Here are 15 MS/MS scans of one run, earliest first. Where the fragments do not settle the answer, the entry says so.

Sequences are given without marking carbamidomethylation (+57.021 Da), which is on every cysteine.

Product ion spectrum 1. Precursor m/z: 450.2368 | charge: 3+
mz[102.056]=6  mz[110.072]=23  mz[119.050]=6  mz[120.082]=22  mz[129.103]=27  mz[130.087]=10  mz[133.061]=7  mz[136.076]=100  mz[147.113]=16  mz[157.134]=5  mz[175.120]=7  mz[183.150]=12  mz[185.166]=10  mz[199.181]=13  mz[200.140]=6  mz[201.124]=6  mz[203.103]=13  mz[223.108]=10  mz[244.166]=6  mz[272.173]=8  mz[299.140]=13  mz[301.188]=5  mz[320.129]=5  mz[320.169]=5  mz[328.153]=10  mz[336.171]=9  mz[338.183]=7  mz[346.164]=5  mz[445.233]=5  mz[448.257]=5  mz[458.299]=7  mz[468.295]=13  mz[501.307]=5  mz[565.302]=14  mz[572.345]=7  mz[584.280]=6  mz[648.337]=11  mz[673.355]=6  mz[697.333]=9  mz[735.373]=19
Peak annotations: 175.12 y1, 272.17 y2, 468.30 y4, 201.12 a2, 102.06 immonium E, 110.07 immonium H
Match: IDSELEGHPVPR (prob. 90%)
Matched intensity: 13%
Source protein: transketolase (NEMVEDRAFT_v1g87200, A7RMW9)
Position in protein: 103-114
Species: Nematostella vectensis

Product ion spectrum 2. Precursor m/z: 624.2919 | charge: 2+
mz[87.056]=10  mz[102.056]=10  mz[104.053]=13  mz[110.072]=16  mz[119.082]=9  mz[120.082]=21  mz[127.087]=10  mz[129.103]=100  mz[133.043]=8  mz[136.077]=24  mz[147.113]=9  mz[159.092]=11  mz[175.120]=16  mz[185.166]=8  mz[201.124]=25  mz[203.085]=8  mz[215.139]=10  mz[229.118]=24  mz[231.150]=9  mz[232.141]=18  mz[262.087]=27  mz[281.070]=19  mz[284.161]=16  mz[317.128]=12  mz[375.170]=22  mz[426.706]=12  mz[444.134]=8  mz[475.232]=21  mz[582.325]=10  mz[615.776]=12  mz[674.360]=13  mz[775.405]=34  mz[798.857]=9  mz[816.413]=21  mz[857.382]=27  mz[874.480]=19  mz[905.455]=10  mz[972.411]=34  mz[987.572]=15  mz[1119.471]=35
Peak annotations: 175.12 y1, 232.14 y2, 857.38 y7, 972.41 y8, 1119.47 y9, 615.78 precursor-NH3(2+), 102.06 immonium E, 120.08 immonium F, 136.08 immonium Y
Match: KFDGFEYEGR (prob. 99%)
Matched intensity: 27%
Source protein: RRM domain-containing protein (NEMVEDRAFT_v1g246176, A7SMB3)
Position in protein: 71-80
Species: Nematostella vectensis

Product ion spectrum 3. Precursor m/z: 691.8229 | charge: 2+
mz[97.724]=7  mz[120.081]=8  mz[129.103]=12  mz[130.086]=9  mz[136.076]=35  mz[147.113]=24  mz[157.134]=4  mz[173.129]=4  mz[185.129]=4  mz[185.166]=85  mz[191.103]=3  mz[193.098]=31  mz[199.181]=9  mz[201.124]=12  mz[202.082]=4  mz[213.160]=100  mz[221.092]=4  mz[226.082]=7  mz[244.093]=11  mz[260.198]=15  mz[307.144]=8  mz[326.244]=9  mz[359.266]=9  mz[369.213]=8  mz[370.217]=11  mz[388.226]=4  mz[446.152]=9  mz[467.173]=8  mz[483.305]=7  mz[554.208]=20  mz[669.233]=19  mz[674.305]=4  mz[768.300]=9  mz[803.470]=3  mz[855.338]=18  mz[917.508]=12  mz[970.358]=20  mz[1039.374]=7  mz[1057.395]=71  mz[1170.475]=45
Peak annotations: 147.11 y1, 307.14 y2, 467.17 y3, 554.21 y4, 669.23 y5, 768.30 y6, 855.34 y7, 970.36 y8, 1057.40 y9, 1170.48 y10, 213.16 b2, 326.24 b3, 129.10 y1-H2O, 130.09 y1-NH3, 1039.37 y9-H2O, 185.17 a2, 173.13 int. IS-CO, 201.12 int. IS
Match: VLISDSVDSCCK (prob. 99%)
Matched intensity: 69%
Source protein: D-3-phosphoglycerate dehydrogenase (NEMVEDRAFT_v1g170150, A7SFV8)
Position in protein: 9-20
Species: Nematostella vectensis

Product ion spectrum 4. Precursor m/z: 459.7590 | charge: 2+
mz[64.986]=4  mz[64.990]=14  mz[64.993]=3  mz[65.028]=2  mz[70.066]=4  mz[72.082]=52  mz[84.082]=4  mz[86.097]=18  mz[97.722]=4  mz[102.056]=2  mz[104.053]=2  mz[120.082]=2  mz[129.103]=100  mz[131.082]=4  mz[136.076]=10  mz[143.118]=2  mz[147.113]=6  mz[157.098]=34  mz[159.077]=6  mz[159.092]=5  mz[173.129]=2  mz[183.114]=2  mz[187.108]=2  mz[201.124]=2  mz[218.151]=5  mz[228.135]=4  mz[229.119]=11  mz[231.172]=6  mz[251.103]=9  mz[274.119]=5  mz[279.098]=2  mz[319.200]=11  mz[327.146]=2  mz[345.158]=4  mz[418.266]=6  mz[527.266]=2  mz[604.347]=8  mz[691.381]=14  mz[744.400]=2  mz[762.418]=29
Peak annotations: 147.11 y1, 218.15 y2, 319.20 y3, 418.27 y4, 604.35 y5, 691.38 y6, 762.42 y7, 157.10 b2, 228.14 b3, 201.12 y2-NH3, 744.40 y7-H2O, 129.10 a2, 131.08 int. AS-CO, 159.08 int. AS, 274.12 int. SW, 327.15 int. ASW-H2O, 345.16 int. ASW, 72.08 immonium V, 84.08 immonium K-NH3, 159.09 immonium W
Match: GVASWVTAK (prob. 99%)
Matched intensity: 75%
Source protein: Peptidase S1 domain-containing protein (NEMVEDRAFT_v1g199428, A7RMT5)
Position in protein: 230-238
Species: Nematostella vectensis

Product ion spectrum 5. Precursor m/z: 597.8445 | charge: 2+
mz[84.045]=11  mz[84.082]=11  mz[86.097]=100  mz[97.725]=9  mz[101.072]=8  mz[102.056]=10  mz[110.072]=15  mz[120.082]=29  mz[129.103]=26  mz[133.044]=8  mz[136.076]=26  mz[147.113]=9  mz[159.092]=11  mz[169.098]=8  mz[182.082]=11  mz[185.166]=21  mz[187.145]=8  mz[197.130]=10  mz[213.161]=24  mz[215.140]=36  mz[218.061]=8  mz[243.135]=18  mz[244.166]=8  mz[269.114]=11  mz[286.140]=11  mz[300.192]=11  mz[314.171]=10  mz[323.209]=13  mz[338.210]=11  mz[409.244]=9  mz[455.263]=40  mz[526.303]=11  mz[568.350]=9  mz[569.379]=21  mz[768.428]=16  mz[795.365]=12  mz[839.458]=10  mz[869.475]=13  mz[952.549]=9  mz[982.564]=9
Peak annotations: 455.26 y4, 526.30 y5, 768.43 y7, 839.46 y8, 952.55 y9, 243.14 b2, 338.21 b3-H2O, 409.24 b4-H2O, 102.06 a1, 215.14 a2, 169.10 int. AP, 314.17 int. ALE, 323.21 int. PPK, 84.05 immonium E-H2O, 84.08 immonium K-NH3, 86.10 immonium L/I
Match: EILALEAPPKN (prob. 99%)
Matched intensity: 50%
Source protein: Uncharacterized protein (NEMVEDRAFT_v1g243062, A7S5T7)
Position in protein: 452-462
Species: Nematostella vectensis

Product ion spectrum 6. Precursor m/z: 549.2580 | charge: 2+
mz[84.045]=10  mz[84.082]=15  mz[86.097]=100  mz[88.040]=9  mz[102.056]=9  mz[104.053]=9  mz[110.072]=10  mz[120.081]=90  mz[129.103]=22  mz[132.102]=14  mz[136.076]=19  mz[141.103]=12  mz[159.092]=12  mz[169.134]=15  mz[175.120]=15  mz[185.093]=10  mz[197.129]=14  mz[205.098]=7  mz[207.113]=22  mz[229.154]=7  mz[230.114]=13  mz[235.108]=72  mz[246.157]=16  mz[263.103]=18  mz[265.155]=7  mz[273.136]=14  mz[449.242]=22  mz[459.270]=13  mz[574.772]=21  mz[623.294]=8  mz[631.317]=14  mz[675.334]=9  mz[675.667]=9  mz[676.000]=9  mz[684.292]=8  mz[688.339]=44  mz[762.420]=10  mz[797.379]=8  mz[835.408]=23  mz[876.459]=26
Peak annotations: 175.12 y1, 246.16 y2, 459.27 y4, 631.32 y6, 688.34 y7, 835.41 y8, 263.10 b2, 88.04 a1, 235.11 a2, 205.10 int. FG, 120.08 immonium F
Match: DFFGGDVNAR (prob. 99%)
Matched intensity: 41%
Source protein: SAFB-like transcription modulator (NEMVEDRAFT_v1g244062, A7SAZ9)
Position in protein: 774-783
Species: Nematostella vectensis

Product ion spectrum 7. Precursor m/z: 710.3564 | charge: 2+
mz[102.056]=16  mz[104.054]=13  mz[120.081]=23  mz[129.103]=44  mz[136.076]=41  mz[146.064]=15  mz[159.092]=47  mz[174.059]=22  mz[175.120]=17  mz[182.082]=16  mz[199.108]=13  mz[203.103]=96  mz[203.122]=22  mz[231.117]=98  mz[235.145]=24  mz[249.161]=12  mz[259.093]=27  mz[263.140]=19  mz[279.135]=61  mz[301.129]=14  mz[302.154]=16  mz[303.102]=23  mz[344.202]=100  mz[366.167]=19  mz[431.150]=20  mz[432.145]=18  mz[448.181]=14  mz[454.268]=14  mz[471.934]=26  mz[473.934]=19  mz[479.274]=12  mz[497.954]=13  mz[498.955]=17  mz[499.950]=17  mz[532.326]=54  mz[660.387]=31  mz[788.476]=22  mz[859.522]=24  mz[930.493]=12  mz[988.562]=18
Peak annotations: 175.12 y1, 532.33 y4, 660.39 y5, 788.48 y6, 859.52 y7, 988.56 y8, 174.06 b1, 303.10 b2, 432.15 b3, 146.06 a1, 102.06 immonium E, 104.05 immonium M, 120.08 immonium F
Match: [Acetyl]-MEEEAKQPIFR (prob. 99%)
Matched intensity: 26%

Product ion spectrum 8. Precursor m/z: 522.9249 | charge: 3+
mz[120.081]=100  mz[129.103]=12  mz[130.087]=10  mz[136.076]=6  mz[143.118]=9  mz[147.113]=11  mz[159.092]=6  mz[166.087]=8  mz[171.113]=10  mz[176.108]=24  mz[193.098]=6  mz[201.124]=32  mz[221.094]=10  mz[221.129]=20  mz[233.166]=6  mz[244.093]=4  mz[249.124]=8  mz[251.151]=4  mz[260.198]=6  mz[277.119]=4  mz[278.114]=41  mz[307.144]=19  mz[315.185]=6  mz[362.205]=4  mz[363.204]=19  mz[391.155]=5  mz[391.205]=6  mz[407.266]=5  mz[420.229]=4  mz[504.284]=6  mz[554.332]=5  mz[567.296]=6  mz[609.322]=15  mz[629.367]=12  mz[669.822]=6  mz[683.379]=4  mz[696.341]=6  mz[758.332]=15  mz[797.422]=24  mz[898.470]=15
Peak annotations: 147.11 y1, 307.14 y2, 420.23 y3, 567.30 y4, 696.34 y5, 669.82 y10(2+), 758.33 b6, 129.10 y1-H2O, 130.09 y1-NH3, 249.12 b4-NH3(2+), 201.12 a2, 277.12 int. EF, 120.08 immonium F
Match: DIERDEIEFICK (prob. 99%)
Matched intensity: 45%
Source protein: T-complex protein 1 subunit delta (NEMVEDRAFT_v1g176357, A7T288)
Position in protein: 275-286
Species: Nematostella vectensis
Likely co-fragmented peptide: FTNEFFIK, charge 2, m/z 523.28; its peaks: 260.20 y2, 407.27 y3, 554.33 y4, 683.38 y5, 797.42 y6, 898.47 y7

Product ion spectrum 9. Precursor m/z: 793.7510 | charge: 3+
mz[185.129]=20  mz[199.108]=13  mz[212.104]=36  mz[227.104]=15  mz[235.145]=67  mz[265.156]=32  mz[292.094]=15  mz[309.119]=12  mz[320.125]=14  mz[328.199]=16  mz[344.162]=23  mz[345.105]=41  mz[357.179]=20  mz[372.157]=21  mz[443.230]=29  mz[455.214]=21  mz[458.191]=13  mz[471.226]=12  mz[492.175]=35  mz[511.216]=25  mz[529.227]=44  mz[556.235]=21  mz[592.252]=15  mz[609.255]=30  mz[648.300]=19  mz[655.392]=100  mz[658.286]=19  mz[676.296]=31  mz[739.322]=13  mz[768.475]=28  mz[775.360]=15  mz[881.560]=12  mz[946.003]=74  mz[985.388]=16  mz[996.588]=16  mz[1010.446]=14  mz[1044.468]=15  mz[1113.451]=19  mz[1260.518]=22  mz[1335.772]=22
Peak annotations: 655.39 y6, 328.20 y6(2+), 768.48 y7, 881.56 y8, 996.59 y9, 1335.77 y12, 946.00 y17(2+), 227.10 b2, 1044.47 b9, 372.16 b3-H2O, 471.23 b4-H2O, 199.11 a2, 455.21 int. PELD, 556.24 int. PNTEN
Match: EPYVPNTENPELDILPTGRPK (prob. 90%)
Matched intensity: 38%
Source protein: deoxyhypusine synthase (NEMVEDRAFT_v1g172583, A7SNR4)
Position in protein: 74-94
Species: Nematostella vectensis

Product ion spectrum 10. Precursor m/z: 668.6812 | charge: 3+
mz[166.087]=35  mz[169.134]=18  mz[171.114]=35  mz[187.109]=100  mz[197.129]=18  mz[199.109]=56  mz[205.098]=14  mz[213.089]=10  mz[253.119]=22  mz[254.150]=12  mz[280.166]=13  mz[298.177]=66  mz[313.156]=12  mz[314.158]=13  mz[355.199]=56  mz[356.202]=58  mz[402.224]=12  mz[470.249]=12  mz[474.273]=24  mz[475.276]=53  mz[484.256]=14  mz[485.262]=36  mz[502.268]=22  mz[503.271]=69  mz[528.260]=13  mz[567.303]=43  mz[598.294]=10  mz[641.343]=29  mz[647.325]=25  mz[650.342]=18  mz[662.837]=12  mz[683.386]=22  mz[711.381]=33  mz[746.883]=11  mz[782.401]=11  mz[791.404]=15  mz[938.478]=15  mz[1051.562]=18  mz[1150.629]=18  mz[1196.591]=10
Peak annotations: 1196.59 y10, 647.33 y11(2+), 598.29 b6, 711.38 b7, 791.40 b8-NH3, 683.39 a7
Match: GRPGETLPPFDFEALETK (prob. 60%)

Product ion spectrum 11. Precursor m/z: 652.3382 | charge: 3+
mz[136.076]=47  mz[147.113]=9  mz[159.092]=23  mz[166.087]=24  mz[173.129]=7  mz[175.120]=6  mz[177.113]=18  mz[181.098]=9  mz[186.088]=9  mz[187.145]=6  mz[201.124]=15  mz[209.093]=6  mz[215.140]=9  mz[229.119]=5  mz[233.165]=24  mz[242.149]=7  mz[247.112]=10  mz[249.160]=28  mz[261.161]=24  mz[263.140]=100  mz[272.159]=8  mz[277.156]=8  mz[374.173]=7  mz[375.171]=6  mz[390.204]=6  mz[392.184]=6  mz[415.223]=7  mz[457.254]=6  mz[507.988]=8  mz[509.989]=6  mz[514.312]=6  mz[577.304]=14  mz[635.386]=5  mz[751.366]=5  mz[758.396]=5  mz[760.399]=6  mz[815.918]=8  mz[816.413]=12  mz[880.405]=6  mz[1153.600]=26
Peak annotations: 147.11 y1, 751.37 y7, 880.41 y8, 186.09 b2, 201.12 y2-NH3, 272.16 y3-NH3
Match: GQLIDHGILQEAFDEAAK (prob. 60%)

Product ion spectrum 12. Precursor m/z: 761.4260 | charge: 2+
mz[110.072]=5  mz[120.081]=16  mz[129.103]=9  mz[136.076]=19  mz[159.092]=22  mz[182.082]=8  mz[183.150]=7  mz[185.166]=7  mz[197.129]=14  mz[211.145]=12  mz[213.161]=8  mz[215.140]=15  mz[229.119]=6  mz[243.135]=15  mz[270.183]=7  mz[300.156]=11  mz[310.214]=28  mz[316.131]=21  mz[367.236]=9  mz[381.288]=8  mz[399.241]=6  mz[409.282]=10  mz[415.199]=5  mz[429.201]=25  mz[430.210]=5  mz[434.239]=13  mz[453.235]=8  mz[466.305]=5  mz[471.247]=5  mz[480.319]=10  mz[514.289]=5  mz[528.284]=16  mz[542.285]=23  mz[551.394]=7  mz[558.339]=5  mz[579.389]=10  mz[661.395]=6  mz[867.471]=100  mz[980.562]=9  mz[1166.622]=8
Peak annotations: 558.34 y6, 867.47 y9, 434.24 y9(2+), 980.56 y10, 1166.62 y12, 243.14 b2, 471.25 b4, 542.29 b5, 453.24 b4-H2O, 215.14 a2, 514.29 a5, 270.18 int. VLG, 300.16 int. IDA
Match: EIIDAIPPDVLGGGR (prob. 90%)
Matched intensity: 42%
Source protein: Deoxynucleoside triphosphate triphosphohydrolase SAMHD1 (NEMVEDRAFT_v1g246030, A7SLH5)
Position in protein: 484-498
Species: Nematostella vectensis

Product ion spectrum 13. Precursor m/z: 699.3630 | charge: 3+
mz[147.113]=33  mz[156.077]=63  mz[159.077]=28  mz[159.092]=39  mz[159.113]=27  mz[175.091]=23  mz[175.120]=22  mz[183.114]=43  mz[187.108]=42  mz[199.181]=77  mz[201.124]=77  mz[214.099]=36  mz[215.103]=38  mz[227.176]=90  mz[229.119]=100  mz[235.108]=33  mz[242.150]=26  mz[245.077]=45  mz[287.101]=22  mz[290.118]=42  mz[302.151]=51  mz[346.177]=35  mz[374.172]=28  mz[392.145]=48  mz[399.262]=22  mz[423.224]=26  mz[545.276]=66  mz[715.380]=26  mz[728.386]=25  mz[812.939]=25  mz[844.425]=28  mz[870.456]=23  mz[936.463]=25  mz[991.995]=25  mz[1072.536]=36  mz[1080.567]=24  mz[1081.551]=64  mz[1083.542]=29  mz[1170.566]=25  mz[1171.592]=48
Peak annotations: 147.11 y1, 423.22 y3, 1080.57 y9, 812.94 y14(2+), 992.00 y17(2+), 229.12 b2, 201.12 a2
Match: LDENGLFNIDKVESVFEK (prob. 90%)
Matched intensity: 20%
Source protein: Hypoxia up-regulated protein 1 (NEMVEDRAFT_v1g172038, A7SM46)
Position in protein: 543-560
Species: Nematostella vectensis

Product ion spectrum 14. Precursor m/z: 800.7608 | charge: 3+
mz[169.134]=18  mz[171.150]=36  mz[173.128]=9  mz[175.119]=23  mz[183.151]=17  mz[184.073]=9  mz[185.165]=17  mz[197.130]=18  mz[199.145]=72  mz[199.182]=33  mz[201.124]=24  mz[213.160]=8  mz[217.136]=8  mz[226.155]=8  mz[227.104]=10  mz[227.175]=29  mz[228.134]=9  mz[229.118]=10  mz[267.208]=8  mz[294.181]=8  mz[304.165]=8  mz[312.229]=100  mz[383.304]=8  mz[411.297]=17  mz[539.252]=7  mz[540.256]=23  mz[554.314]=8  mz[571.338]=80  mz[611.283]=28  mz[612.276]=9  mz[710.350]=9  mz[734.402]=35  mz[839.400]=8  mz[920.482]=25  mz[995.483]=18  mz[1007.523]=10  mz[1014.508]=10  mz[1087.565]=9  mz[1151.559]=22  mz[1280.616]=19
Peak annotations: 175.12 y1, 571.34 y4, 734.40 y5, 920.48 y6, 1007.52 y7, 1151.56 y9, 1280.62 y10, 995.48 y18(2+), 199.15 b2, 312.23 b3, 411.30 b4, 554.31 y4-NH3, 171.15 a2, 383.30 a4, 169.13 int. VP-CO, 185.17 int. VI-CO, 197.13 int. VP, 201.12 int. VE-CO, 213.16 int. VI, 228.13 int. GLG, 229.12 int. VE
Match: VVIVPGNGLGDVEGSSWYPWLR (prob. 90%)
Matched intensity: 70%
Source protein: Hydrolase RBBP9 (NEMVEDRAFT_v1g234790, A7S2A5)
Position in protein: 6-27
Species: Nematostella vectensis

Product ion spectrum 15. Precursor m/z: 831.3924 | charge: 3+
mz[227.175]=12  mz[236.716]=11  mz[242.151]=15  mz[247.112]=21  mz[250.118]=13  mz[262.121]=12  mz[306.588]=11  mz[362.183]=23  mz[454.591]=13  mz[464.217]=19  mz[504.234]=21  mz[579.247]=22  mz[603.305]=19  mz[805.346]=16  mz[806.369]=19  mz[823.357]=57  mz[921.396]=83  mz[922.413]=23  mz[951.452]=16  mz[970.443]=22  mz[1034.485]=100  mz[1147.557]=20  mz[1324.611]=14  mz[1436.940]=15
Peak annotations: 464.22 y4, 579.25 y5, 806.37 y7, 921.40 y8, 1034.49 y9, 1147.56 y10, 823.36 b7, 805.35 b7-H2O, 227.18 int. LL, 262.12 int. FN
Match: EQHDALEFFNNLLDNLDEGMK (prob. 90%)
Matched intensity: 60%
Source protein: ubiquitinyl hydrolase 1 (NEMVEDRAFT_v1g172156, A7SMM5)
Position in protein: 1691-1711
Species: Nematostella vectensis

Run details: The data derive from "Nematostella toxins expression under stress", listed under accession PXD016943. The sample under study is from Nematostella vectensis. The study asks how abiotic stress affects venom (toxin) production in the sea anemone Nematostella vectensis from populations along a latitudinal cline. For proteomics, female polyps from a Massachusetts and a North Carolina population were exposed to a combined stress (heat, salinity, UV) or kept at control conditions, and their proteomes were compared by label-free quantification, with control and stress samples run in pairs and technical triplicates. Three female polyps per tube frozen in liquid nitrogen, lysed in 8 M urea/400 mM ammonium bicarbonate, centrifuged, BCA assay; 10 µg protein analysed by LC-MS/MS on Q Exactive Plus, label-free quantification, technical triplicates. Conditions of this sample: material: whole polyps (3 females pooled); strain: North Carolina population; treatment: control (20 °C, normal conditions). Cleaved with trypsin. How were the ions fragmented? By HCD.